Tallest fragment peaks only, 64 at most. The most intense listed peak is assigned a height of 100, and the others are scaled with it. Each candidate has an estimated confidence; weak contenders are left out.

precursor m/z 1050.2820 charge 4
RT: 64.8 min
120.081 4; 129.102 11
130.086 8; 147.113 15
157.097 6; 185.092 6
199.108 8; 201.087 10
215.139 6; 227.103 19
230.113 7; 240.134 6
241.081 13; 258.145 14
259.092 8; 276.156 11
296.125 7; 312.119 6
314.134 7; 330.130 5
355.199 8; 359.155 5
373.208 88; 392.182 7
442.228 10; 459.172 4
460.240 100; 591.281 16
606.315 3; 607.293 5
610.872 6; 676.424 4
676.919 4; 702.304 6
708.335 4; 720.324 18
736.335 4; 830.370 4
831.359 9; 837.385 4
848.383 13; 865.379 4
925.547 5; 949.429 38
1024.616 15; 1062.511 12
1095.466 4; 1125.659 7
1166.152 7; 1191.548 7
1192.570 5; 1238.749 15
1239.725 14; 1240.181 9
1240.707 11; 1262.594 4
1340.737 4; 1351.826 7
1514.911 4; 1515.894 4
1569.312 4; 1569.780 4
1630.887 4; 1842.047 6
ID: GTEVLAVRVVTLLYDLVTEKMFAEEEAELTQEMSPEK (confidence 0.95)
Monoisotopic mass: 4197.1113 Da
Bond coverage: 17 of 36
From protein: Nucleotide exchange factor SIL1 (SIL1, Q9H173)
Taxon: Homo sapiens
Measured neutral mass: 4197.099 Da
Ion assignments:
ion	m/z
immonium F	120.081
y1-H2O	129.102
y1-NH3	130.086
y1	147.113
internal-SP-CO	157.097
internal-SP	185.092
internal-PE-CO	199.108
internal-AE	201.087
internal-TL	215.139
internal-PE	227.103
internal-TQ	230.113
internal-EE-H2O	241.081
y2-H2O	258.145
internal-EE	259.092
y2	276.156
internal-SPE-H2O	296.125
internal-AEE-H2O	312.119
internal-SPE	314.134
internal-AEE	330.130
y3-H2O	355.199
internal-TQE	359.155
y3	373.208
internal-LYD	392.182
y4-H2O	442.228
internal-AEEE	459.172
y4	460.240
y5	591.281
b12-H2O++	610.872
b13++	676.424
b13++ 13C	676.919
y6	720.324
y7-H2O	830.370
y7-NH3	831.359
y7	848.383
b9	925.547
y8	949.429
b10	1024.616
y9	1062.511
b11	1125.659
b21++	1166.152
y10	1191.548
b12	1238.749
y11	1262.594
b13	1351.826

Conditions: The analysed material came from Homo sapiens. Proteolytic enzyme: trypsin. Frag. method: HCD.